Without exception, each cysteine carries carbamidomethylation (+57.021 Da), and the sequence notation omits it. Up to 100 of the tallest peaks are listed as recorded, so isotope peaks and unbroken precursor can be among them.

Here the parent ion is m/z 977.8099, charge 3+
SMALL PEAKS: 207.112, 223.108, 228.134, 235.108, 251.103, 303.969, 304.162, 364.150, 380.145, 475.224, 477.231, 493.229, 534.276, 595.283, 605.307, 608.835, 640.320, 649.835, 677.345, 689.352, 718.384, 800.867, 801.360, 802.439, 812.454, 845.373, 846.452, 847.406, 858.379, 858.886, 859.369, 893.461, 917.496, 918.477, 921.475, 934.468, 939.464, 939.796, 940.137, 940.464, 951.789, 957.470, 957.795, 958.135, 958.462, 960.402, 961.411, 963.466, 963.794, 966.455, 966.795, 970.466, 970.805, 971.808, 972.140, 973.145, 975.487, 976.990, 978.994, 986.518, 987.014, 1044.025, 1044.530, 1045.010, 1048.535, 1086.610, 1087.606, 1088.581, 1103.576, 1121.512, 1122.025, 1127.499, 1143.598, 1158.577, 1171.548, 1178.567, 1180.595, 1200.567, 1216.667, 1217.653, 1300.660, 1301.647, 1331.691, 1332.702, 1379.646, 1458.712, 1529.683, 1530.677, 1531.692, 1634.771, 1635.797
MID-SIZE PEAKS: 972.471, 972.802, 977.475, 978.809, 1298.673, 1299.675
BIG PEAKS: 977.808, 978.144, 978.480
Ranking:
1. DTQLHLDDALRGQDDLKEQLAMVER + a sodium ion in place of a proton (+21.982 Da) (site open) (fairly high)
Protein: Myosin-4 (Myh4, Q5SX39) | Location: 1656-1680 | Protein's organism: Mus musculus
Explained peaks: 304.162 is y2; 534.276 is y4; 595.283 is b5; 605.307 is y5; 608.835 is y10^2; 718.384 is y6; 800.867 is b14^2; 845.373 is b7; 846.452 is y7; 858.379 is b15^2; 858.886 is b15^2 isotope; 939.464 is y24^3; 939.796 is y24^3 isotope; 940.137 is y24^3 2nd isotope; 940.464 is y24^3 3rd isotope; 957.470 is y8-H2O; 960.402 is b8; 961.411 is b8 isotope; 970.466 is b17-NH3^2; 971.808 is precursor-H2O^3; 972.140 is precursor-H2O^3 isotope; 972.471 is precursor-H2O^3 2nd isotope; 972.802 is precursor-H2O^3 3rd isotope; 975.487 is y8; 977.808 is precursor^3; 978.144 is precursor^3 isotope; 978.480 is precursor^3 2nd isotope; 978.809 is precursor^3 3rd isotope; 986.518 is y17^2; 987.014 is y17^2 isotope; 1044.025 is y18^2; 1044.530 is y18^2 isotope; 1103.576 is y9; 1127.499 is b10-NH3; 1216.667 is y10; 1331.691 is y11; 1332.702 is y11 isotope

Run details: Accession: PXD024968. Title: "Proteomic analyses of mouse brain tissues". Species of origin: Mus musculus. The peptides result from digestion with trypsin. Recorded with HCD fragmentation (instrument: Q Exactive HF).